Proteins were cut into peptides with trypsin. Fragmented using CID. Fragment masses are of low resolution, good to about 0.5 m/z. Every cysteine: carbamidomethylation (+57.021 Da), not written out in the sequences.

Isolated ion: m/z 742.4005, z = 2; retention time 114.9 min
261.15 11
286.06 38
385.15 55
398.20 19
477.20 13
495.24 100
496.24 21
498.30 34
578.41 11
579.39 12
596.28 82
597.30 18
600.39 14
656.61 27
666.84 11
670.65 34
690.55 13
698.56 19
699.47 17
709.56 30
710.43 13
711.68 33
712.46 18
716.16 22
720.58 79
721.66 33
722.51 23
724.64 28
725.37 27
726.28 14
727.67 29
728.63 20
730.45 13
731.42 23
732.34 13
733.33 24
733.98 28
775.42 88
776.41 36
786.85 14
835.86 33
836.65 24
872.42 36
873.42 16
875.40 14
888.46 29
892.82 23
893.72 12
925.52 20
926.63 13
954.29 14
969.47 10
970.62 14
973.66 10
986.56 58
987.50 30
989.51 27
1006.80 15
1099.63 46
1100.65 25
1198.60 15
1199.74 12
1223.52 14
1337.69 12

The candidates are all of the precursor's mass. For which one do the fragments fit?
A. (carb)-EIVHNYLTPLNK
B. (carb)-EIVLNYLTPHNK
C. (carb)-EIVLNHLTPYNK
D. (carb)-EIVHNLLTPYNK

B = (carb)-EIVLNYLTPHNK. Tally of matched b and y ions: 8 for A, 18 for B, 11 for C and 8 for D.

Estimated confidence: highly likely
Peaks accounted for:
261.15 y2
398.20 y3
495.24 y4
596.28 y5
872.42 y7
986.56 y8
1099.63 y9
1198.60 y10
656.61 y11(2+)
286.06 b2
385.15 b3
498.30 b4
775.42 b6
888.46 b7
989.51 b8
1223.52 b10
1337.69 b11
477.20 y4-18
969.47 y8-17
733.33 precursor-18(2+)
496.24 y4 13C
597.30 y5 13C
776.41 b6 13C
873.42 y7 13C
987.50 y8 13C
1100.65 y9 13C
1199.74 y10 13C